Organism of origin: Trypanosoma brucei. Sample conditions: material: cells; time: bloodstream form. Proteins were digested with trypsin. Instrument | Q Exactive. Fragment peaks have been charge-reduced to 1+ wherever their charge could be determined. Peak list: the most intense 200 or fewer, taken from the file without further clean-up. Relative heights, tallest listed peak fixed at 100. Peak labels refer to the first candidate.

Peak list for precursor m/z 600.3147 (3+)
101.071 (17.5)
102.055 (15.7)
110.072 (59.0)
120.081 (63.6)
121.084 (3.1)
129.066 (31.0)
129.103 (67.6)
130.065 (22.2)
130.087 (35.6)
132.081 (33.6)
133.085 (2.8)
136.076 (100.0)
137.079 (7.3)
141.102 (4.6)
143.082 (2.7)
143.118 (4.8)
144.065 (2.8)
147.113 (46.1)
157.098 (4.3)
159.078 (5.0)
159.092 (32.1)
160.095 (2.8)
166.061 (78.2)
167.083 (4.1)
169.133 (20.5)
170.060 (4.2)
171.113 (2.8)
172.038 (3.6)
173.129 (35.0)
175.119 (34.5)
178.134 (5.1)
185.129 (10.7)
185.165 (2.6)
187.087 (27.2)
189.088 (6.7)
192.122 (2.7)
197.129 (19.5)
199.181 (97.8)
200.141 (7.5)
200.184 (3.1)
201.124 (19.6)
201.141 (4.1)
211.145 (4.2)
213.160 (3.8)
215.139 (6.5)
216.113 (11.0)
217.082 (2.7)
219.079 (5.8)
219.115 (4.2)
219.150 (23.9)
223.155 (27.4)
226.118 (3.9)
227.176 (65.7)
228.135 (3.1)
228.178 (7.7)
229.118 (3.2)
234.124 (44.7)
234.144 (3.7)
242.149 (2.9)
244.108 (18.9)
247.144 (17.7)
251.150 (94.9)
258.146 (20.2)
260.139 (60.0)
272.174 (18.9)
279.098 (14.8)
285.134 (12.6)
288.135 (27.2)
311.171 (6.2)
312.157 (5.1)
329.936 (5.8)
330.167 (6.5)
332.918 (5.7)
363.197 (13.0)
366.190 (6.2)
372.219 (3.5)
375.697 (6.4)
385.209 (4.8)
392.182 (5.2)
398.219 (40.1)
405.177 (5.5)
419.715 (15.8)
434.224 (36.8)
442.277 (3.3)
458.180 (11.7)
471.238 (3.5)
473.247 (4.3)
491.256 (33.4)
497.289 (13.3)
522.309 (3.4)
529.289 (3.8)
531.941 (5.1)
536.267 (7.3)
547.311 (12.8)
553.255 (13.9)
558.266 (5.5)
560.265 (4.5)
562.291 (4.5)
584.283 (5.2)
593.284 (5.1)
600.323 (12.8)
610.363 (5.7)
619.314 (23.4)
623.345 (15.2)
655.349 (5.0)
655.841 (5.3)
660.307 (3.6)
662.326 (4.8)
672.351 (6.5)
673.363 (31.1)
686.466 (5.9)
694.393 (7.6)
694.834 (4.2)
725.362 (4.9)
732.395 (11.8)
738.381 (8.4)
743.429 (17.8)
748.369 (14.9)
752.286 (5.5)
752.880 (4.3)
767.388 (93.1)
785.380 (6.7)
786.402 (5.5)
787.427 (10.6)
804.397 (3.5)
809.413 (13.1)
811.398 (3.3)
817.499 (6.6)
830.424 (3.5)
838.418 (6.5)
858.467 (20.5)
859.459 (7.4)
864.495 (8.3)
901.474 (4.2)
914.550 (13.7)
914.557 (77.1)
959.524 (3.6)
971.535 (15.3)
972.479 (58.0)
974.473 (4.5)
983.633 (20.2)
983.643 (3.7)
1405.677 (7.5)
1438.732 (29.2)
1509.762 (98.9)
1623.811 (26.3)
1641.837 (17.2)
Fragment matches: y1 147.113 | y4 458.180 | y7 767.388 | y8 838.418 | y8^2+ 419.715 | b2 251.150 | b3 398.219 | b4 497.289 | y1-18 129.103 | y1-17 130.087 | y5-18 553.255 | a2 223.155 | imm H 110.072 | imm F 120.081 | imm Y 136.076 | imm F 13C 121.084 | imm Y 13C 137.079
Candidates, best first:
1. IHFVLTSYAPVISAEK plus an aluminium ion in place of three protons (+23.958 Da), site not determined, 0.90
Source protein: Tubulin alpha chain (TB927.1.2340, Q4GYY5)
Protein positions: 265-280
Organism: Trypanosoma brucei
Neutral mass: 1797.922 Da